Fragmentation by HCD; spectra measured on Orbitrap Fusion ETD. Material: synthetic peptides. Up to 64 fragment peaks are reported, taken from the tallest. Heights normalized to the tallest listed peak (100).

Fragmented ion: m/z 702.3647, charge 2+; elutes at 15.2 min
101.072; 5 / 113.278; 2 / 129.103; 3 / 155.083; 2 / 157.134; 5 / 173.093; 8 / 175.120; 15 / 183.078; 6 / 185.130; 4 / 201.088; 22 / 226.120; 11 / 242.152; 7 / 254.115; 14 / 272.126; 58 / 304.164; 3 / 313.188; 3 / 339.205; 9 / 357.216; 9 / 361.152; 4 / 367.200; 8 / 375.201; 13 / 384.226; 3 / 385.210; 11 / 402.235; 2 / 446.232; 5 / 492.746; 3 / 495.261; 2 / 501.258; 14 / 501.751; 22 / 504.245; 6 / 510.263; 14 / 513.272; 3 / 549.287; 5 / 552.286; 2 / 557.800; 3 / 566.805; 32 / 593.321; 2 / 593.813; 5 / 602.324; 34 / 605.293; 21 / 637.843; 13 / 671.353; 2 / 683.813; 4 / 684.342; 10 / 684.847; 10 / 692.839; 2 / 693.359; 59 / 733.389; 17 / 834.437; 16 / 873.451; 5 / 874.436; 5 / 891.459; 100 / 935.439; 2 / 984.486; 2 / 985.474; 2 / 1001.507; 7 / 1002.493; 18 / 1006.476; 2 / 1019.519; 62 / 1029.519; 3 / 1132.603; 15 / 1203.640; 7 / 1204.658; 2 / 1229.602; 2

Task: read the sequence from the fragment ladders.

The precursor is at m/z 702.3647, its charge is 2+, and its neutral mass is 1402.715 Da.

The y ions, taken from the C-terminus, build up from water plus a proton (19.018):
y1 175.120: +156.102 = R
y2 304.164: +129.044 = E
y3 375.201: +71.037 = A
y4 504.245: +129.044 = E
y5 605.293: +101.048 = T
y6 733.389: +128.096 = K
y7 834.437: +101.048 = T
y8 891.459: +57.022 = G
y9 1019.519: +128.060 = Q
y10 1132.603: +113.084 = L/I
y11 1203.640: +71.037 = A
Remaining mass between the last y ion and MH+: 200.08 = a gap (could be A + E, in either order)

b-ion ladder, read starting at the N-terminus, from a single proton (1.007):
b2 201.088: +200.081 = a gap (could be A + E, in either order)
b3 272.126: +71.038 = A
b4 385.210: +113.084 = L/I
b5 513.272: +128.062 = Q
b? 1029.519: +516.247 = a gap of unknown composition
b? 1229.602: +200.083 = a gap (could be A + E, in either order)
What remains between the final b ion and the whole peptide (MH+, less water)? 156.11 = R

Putting the steps together: {200.081}ALQGTKTEAER. This is not a full sequence. L is written for L/I.

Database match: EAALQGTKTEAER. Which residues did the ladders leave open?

200.081 = EA (calculated 200.080)
Calculated mass 1402.705 Da; observed 1402.715 Da.

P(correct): 99%
Peak labels: 891.459 y8, 1019.519 y9, 693.359 parent-H2O^2+, 272.126 b3, 602.324 y11^2+, 566.805 y10^2+, 501.751 y9-NH3^2+, 201.088 b2, 605.293 y5, 1002.493 y9-NH3, 733.389 y6, 834.437 y7, 175.120 y1, 1132.603 y10, 510.263 y9^2+, 254.115 b3-H2O, 501.258 y9-H2O^2+, 637.843 y12^2+, 375.201 y3, 385.210 b4, 357.216 a4, 367.200 y6^2+, 173.093 a2, 1203.640 y11, 1001.507 y9-H2O, 242.152 int LQ, 504.245 y4, 183.078 b2-H2O, 593.813 y11-NH3^2+, 157.134 int AL-CO, 873.451 y8-H2O, 101.072 immonium Q, 874.436 y8-NH3, 446.232 y8^2+, 185.130 int AL, 513.272 b5, 1029.519 b10, 384.226 int AALQ, 557.800 y10-H2O^2+, 313.188 int ALQ, 304.164 y2, 593.321 y11-H2O^2+, 1229.602 b12, 495.261 b5-H2O, 552.286 b6-H2O, 1204.658 y11 isotope